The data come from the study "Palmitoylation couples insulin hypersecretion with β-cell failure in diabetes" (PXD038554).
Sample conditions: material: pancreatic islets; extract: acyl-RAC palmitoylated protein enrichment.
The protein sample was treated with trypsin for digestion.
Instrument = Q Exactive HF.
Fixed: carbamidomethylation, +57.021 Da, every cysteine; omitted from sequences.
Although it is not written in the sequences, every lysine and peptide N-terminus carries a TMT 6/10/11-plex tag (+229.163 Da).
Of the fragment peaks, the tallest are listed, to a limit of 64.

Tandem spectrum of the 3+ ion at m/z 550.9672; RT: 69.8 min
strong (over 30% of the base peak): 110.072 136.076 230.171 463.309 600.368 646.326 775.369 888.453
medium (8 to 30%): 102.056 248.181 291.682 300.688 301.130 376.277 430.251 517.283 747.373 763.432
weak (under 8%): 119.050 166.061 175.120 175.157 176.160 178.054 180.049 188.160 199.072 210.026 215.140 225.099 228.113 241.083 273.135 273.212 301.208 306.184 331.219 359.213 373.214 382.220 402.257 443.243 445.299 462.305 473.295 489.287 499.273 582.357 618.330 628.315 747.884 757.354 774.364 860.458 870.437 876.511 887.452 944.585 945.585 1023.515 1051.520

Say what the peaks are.
imm(H) = 110.072, y2 = 463.309, b5 = 775.369, imm(Y) = 136.076, cleaved tag = 230.171, b4 = 646.326, b6 = 888.453, y3 = 600.368, y1 = 376.277, y3²⁺ = 300.688, imm(E) = 102.056, y3-H2O²⁺ = 291.682, a5 = 747.373, b2 = 430.251, y4 = 763.432, internal YH = 301.130, b3 = 517.283, a4 = 618.330, b7 = 1051.520, a6 = 860.458, b1 = 301.208, internal HS = 225.099, y3-H2O = 582.357, y2-H2O = 445.299, internal YH-CO = 273.135, b3-H2O = 499.273, a1 = 273.212, b4-H2O = 628.315, y4²⁺ = 382.220, b5-H2O = 757.354, a2 = 402.257, y5 = 876.511, a3 = 489.287, y4-H2O²⁺ = 373.214, b6-H2O = 870.437

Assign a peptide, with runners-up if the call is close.
1) AESEELYHSK [99%]

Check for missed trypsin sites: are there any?
No.

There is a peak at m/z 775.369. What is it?
The annotation at m/z 775.369 is b5, which stands for the first 5 residues (AESEE), charge 1+.

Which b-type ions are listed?
b1, b2, b3, b4, b5, b6 and b7.

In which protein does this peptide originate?
Keratin, type II cytoskeletal 2 epidermal (Krt2, Q3TTY5), residues 386 to 395.